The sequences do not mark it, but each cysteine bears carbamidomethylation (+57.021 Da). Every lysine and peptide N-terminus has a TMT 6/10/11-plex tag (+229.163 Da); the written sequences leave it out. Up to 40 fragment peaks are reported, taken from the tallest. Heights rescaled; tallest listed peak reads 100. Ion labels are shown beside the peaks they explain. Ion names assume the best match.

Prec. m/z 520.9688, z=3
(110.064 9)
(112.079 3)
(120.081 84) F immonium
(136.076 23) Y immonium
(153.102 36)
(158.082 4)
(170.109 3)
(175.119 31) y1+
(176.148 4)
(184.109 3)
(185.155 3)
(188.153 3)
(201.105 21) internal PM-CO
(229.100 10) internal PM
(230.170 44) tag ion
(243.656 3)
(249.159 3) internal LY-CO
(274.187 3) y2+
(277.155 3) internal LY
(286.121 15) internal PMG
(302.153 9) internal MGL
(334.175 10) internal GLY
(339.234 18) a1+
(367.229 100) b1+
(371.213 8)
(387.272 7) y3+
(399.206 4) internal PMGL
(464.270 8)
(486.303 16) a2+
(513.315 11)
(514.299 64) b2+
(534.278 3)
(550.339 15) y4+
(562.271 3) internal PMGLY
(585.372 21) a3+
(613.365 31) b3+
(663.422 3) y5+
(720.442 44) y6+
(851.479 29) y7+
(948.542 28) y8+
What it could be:
  HFVPMGLYIVR, probability 99%
PTMs: only the fixed ones
Calculated monoisotopic mass: 1559.8849 Da
Precursor error: -0.2 ppm
Explained intensity: 87%
Bond coverage: 10 of 10
Species: Homo sapiens
Residues the ladder does not order: none

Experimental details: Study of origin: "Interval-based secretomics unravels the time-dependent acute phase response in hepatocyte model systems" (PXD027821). Sample species: Homo sapiens. Sample details: material: secretome (cell culture supernatant). The digesting enzyme was trypsin. Spectra from Q Exactive.